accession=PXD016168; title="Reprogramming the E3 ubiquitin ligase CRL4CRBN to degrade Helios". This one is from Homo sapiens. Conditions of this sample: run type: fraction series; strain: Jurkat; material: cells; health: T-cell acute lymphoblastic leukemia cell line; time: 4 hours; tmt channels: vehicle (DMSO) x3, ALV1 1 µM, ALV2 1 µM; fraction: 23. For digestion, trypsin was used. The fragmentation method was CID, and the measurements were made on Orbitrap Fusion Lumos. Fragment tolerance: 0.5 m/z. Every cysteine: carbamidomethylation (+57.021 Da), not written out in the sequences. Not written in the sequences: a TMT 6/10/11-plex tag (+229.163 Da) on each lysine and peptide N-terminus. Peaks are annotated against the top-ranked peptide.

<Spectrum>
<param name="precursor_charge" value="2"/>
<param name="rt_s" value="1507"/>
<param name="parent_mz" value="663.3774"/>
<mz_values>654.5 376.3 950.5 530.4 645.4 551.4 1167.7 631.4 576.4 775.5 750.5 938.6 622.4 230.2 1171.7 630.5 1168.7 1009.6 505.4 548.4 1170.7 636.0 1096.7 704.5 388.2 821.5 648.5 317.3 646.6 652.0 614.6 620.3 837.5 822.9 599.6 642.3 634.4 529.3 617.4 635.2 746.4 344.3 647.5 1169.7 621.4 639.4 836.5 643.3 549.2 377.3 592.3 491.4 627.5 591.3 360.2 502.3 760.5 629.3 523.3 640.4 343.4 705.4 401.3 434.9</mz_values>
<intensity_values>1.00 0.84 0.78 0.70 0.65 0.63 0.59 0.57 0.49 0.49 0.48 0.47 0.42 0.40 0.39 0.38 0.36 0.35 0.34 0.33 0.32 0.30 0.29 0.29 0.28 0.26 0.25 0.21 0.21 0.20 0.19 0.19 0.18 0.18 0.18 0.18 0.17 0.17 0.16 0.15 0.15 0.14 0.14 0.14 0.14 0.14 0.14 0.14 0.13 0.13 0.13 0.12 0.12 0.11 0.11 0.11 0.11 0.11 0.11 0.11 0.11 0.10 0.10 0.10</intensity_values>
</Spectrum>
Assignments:
mz,ion
376.3,y1 +K
505.4,y2 +E
576.4,y3 +A
704.5,y4 +Q
775.5,y5 +A
938.6,y6 +Y
1009.6,y7 +A
317.3,b1 +S
551.4,b3 +AY
622.4,b4 +A
750.5,b5 +Q
821.5,b6 +A
950.5,b7 +E
360.2,a2
523.3,a3
388.2,b2 or y5 2+
654.5,parent-H2O 2+
377.3,y1 iso1
705.4,y4 iso1
Best match: SAYAQAEK
Match confidence: firm, 99%
Mods: only the fixed ones
Formula: C53[13C]8H98N12[15N]2O18
Calculated monoisotopic mass: 1324.7393 Da
Mass error: +0.7 ppm
Explained intensity: 43%